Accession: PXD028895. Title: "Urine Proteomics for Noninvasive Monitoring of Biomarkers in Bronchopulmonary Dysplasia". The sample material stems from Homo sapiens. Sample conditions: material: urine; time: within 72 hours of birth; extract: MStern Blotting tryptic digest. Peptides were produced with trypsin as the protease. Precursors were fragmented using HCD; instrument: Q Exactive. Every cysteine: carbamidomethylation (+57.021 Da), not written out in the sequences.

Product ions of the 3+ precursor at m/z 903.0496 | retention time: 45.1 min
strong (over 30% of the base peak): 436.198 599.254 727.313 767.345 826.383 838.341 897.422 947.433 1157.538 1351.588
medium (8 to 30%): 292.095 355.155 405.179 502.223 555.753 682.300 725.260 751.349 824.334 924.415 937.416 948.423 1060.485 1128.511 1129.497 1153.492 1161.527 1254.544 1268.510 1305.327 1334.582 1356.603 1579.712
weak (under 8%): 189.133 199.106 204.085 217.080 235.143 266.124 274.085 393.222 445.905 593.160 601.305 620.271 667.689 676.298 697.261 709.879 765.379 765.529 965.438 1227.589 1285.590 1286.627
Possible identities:
#1 GNDDHWIVDTDYDTYAVQYSCR[+14.0157]: 0.90
Modified residues: methylation on R22
Formula: C117H163N31O42S
Precursor mass error: -0.8 ppm
Cleavages seen: 13 of 21
Source protein: Retinol-binding protein 4 (RBP4, P02753)
Species: Homo sapiens
Order taken from the database: G1-W6, D9-T10, Y12-D13, S20-C21
Ions assigned:
y5: 727.313
y7: 897.422
y6: 826.383
y4: 599.254
b7: 838.341
y3: 436.198
b10: 1153.492
y8: 1060.485
y6-17(2+): 405.179
b8: 937.416
b6: 725.260
b11: 1268.510
y5-18(2+): 355.155
y9: 1161.527
b14(2+): 824.334
internal DT: 217.080
a6: 697.261
y1: 189.133